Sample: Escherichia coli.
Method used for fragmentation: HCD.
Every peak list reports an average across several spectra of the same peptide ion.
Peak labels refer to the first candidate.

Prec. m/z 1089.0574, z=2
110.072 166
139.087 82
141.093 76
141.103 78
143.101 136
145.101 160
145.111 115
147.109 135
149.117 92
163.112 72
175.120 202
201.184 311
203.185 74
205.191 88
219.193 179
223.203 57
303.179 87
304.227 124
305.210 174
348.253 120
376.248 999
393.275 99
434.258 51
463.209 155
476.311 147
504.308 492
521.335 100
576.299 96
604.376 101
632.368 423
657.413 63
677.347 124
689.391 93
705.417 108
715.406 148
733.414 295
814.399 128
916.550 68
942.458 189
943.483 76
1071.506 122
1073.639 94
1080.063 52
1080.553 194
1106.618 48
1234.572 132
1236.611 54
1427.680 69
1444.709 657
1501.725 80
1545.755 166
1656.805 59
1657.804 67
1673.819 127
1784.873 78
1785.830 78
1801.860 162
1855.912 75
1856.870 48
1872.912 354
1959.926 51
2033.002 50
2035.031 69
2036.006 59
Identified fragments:
175.120  y1 +R
303.179  y3 +GA
463.209  y4 +C[Carbamidomethyl]
576.299  y5 +L
677.347  y6 +T
814.399  y7 +H
942.458  y8 +Q
1071.506  y9 +E
1234.572  y10 +Y
1444.709  y12 +PL
1545.755  y13 +T
1673.819  y14 +Q
1801.860  y15 +Q
376.248  b1 +[iTRAQ8plex]-A
504.308  b2 +Q
632.368  b3 +Q
733.414  b4 +T
1106.618  b7 +PLY
1427.680  y12-NH3
1656.805  y14-NH3
1784.873  y15-NH3
715.406  b4-H2O
348.253  a1
476.311  a2
604.376  a3
705.417  a4
1080.063  precursor-H2O++
1080.553  precursor-NH3++
110.072  immonium H
305.210  tag ion
1657.804  y14-NH3 13C
Top candidate: [iTRAQ8plex]-AQQTPLYEQHTLC[Carbamidomethyl]GAR
Confidence in the match: 0.99
Competing matches: nothing close
Modifications: an iTRAQ 8-plex tag on the N-terminus and carbamidomethylation on C13
Formula: C86[13C]7H149N28[15N]O29S
Theoretical neutral mass: 2176.1002 Da
Intensity explained: 65%
Bond coverage: 13 of 15
Protein match: Aminomethyltransferase (gcvT, P27248)
Location: 2-17